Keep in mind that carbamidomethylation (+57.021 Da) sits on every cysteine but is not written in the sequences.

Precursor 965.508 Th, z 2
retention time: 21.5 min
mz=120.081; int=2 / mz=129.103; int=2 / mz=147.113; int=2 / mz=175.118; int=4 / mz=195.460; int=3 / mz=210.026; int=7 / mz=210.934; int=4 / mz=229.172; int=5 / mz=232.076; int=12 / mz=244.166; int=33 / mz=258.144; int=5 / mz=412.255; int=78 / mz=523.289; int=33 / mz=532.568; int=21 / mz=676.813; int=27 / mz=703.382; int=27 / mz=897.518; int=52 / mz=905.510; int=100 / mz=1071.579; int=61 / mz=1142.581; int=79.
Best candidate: ACLSGVSLASSPFLQPAPK [0.90]
Theoretical neutral mass: 1929.0030 Da
Cleavages seen: 6 of 18
Taxon: Toxoplasma gondii
Neutral mass: 1929.001 Da
Order not shown by the fragments: A1-C2, L3-A9, P12-Q15, P16-A17
Peak assignments: 120.081 -> imm F, 129.103 -> y1-H2O, 147.113 -> y1, 232.076 -> b2, 244.166 -> y2, 258.144 -> LSG internal, 412.255 -> y4, 523.289 -> y5-NH3, 897.518 -> y8, 1071.579 -> y10

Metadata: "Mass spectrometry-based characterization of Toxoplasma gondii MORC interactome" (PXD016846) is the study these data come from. Organisms in this study: Toxoplasma gondii RH and Toxoplasma gondii PRU. The study asks which proteins bind the Toxoplasma gondii MORC protein, a transcriptional repressor of sexual commitment. HA-Flag-tagged MORC was affinity purified from tachyzoites of two strains (RH and Pru, both lacking ku80), and the co-purified proteins were separated by gel and identified by tandem mass spectrometry. Anti-FLAG M2 affinity purification of HA-Flag-MORC from parasite extracts, FLAG peptide elution, optional Superose 6 size exclusion, gel bands excised, in-gel trypsin digestion, nanoLC C18 25-min gradient, Orbitrap Velos Pro (RH) or Q Exactive Plus (Pru) MS/MS. Sample details: genotype: HA-Flag-tagged MORC, ku80 knockout; material: parasite cell extract, affinity purified eluate gel band; treatment: anti-FLAG pull-down of MORC. Digestion was done with trypsin.